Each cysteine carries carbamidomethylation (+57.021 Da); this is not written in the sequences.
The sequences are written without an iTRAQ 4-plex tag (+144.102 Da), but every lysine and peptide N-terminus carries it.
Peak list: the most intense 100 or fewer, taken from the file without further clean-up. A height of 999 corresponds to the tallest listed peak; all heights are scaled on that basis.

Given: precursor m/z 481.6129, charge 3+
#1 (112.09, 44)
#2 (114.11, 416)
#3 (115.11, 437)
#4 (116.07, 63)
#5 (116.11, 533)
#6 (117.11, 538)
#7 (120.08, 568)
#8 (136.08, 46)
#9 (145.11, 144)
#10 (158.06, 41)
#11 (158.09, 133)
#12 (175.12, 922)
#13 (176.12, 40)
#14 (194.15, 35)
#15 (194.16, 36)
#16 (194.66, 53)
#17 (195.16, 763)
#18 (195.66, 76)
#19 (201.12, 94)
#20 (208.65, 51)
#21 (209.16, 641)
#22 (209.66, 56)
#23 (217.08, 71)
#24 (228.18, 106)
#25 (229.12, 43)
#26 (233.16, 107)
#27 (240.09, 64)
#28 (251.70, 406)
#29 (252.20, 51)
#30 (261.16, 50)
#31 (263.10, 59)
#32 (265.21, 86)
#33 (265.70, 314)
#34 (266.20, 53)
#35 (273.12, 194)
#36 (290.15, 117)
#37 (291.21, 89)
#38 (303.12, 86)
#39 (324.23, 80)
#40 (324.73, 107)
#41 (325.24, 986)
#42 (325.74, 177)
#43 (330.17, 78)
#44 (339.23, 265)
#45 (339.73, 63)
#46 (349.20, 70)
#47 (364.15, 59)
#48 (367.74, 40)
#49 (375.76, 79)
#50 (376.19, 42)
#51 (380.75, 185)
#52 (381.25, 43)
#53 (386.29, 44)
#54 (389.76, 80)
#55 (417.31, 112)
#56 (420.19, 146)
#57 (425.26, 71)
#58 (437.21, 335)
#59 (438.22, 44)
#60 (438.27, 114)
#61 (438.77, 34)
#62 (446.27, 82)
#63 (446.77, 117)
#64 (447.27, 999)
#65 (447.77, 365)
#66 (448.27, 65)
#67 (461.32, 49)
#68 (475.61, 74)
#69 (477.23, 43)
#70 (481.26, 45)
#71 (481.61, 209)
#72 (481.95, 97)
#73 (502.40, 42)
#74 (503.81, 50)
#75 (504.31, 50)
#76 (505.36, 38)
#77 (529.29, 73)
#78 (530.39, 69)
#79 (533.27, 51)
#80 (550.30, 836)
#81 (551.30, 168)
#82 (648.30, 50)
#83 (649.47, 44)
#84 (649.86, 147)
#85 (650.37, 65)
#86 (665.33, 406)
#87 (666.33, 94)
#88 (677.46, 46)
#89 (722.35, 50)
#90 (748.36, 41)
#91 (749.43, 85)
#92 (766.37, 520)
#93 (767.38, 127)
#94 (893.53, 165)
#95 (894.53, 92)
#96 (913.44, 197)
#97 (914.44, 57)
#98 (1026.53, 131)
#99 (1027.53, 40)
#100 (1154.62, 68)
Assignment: KLFTDLFDR (99%)
Mods: only the fixed ones
Precursor mass error: -0.3 ppm
Share of listed intensity explained: 73%
Cleavages seen: 8 of 8
Precursor neutral mass: 1441.817 Da
Residues whose order the peaks leave open: none
Peaks accounted for:
m/z 447.27: b5^2
m/z 175.12: y1
m/z 550.30: y4
m/z 209.16: b1^2
m/z 120.08: immonium F
m/z 117.11: reporter ion
m/z 116.11: reporter ion
m/z 766.37: y6
m/z 115.11: reporter ion
m/z 114.11: reporter ion
m/z 665.33: y5
m/z 447.77: b5^2+i
m/z 437.21: y3
m/z 265.70: b2^2
m/z 339.23: b3^2
m/z 481.61: parent^3
m/z 913.44: y7
m/z 273.12: y2-17
m/z 380.75: b4-18^2
m/z 551.30: y4+i
m/z 893.53: b5
m/z 420.19: y3-17
m/z 145.11: tag ion
m/z 158.09: y1-17
m/z 1026.53: y8
m/z 767.38: y6+i
m/z 290.15: y2
m/z 438.27: b5-18^2
m/z 417.31: b1
m/z 233.16: int. LF-28
m/z 481.95: parent^3+i
m/z 666.33: y5+i
m/z 201.12: int. DL-28
m/z 894.53: b5+i
m/z 389.76: b4^2
m/z 330.17: int. TDL
m/z 475.61: parent-18^3
m/z 217.08: int. TD
m/z 530.39: b2
m/z 448.27: b5^2+2i
m/z 339.73: b3^2+i
m/z 263.10: int. FD
m/z 364.15: int. FTD
m/z 914.44: y7+i
m/z 209.66: b1^2+i
m/z 266.20: b2^2+i
m/z 533.27: y4-17
m/z 261.16: int. LF
m/z 503.81: b6^2
m/z 504.31: b6^2+i
m/z 648.30: y5-17
m/z 677.46: b3
m/z 112.09: immonium R-17
m/z 649.47: a3
m/z 438.22: y3+i
m/z 381.25: b4-18^2+i
m/z 229.12: int. DL
m/z 477.23: int. LFTD
m/z 502.40: a2
m/z 376.19: int. DLF
m/z 748.36: y6-18
m/z 176.12: y1+i
m/z 1027.53: y8+i
m/z 438.77: b5-18^2+i

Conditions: Material from Mus musculus was analysed. Sample details: material: sperm; itraq mix: Cmtm4 knockout and wild type. Enzyme used for proteolysis: trypsin. Data acquired on Q Exactive.